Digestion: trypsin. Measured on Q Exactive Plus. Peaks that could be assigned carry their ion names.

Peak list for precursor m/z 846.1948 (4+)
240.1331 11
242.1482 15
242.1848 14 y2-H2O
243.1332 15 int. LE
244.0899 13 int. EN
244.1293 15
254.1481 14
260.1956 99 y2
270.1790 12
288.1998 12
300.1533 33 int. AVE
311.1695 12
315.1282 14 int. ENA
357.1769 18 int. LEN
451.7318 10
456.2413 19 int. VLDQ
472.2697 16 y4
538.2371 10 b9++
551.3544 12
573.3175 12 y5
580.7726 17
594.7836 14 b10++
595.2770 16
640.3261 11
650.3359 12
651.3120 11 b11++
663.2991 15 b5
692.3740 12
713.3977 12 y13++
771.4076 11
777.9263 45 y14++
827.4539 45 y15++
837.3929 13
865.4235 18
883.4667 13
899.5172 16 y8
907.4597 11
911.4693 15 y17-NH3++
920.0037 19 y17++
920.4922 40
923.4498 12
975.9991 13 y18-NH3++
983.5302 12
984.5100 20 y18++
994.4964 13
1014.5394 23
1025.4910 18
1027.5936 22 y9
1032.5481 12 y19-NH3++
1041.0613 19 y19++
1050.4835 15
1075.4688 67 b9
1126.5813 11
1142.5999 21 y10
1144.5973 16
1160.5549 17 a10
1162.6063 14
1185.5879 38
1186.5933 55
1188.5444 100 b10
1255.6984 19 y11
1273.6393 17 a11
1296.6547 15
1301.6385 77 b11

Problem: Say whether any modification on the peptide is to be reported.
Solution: No.

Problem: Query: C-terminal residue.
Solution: Lysine (K).

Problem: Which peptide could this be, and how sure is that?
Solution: YDLDRPDEALLLENAVEAVLDQGLRTPDIK
Reliability: 0.99

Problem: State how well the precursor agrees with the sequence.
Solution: +1.1 ppm, based on a calculated m/z of 846.1939.

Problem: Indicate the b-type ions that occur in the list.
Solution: b5, b9, b10 and b11.